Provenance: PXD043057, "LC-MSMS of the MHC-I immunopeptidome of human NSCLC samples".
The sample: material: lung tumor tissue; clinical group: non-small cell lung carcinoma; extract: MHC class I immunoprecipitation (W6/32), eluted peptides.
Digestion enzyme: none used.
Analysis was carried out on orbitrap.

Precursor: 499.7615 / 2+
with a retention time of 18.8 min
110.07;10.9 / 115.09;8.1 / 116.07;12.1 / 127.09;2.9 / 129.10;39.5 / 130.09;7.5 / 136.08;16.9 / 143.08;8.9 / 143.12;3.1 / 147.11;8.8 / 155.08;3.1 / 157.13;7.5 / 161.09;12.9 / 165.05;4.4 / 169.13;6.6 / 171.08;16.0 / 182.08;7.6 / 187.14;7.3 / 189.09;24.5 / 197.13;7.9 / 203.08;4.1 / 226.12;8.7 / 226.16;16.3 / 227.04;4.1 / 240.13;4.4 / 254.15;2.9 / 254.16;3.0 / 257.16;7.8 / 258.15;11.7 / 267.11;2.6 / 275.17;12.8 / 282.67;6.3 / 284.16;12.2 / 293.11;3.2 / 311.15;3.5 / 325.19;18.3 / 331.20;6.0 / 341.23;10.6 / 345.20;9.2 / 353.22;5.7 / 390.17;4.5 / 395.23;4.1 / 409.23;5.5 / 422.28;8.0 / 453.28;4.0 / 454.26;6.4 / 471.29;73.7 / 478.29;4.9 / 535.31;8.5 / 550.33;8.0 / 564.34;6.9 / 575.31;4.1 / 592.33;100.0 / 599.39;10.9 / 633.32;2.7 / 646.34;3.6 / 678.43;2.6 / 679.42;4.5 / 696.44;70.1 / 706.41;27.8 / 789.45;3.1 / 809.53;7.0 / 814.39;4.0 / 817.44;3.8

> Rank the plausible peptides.
  ALRHGGPQY (near certain, 99%)

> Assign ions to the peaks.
[(182.08, "y1"), (814.39, "y7"), (341.23, "b3"), (478.29, "b4"), (535.31, "b5"), (592.33, "b6"), (345.20, "b7^2+"), (817.44, "b8"), (409.23, "b8^2+"), (293.11, "y2-17"), (390.17, "y3-17"), (575.31, "b6-17"), (157.13, "a2"), (564.34, "a6"), (789.45, "a8"), (110.07, "imm. H"), (136.08, "imm. Y")]
Further peaks fit a co-eluting peptide: STLPKPVQK [z=2] - y1 147.11, b2 189.09, y2 275.17, y4 471.29, y5 599.39, y6 696.44, y7 809.53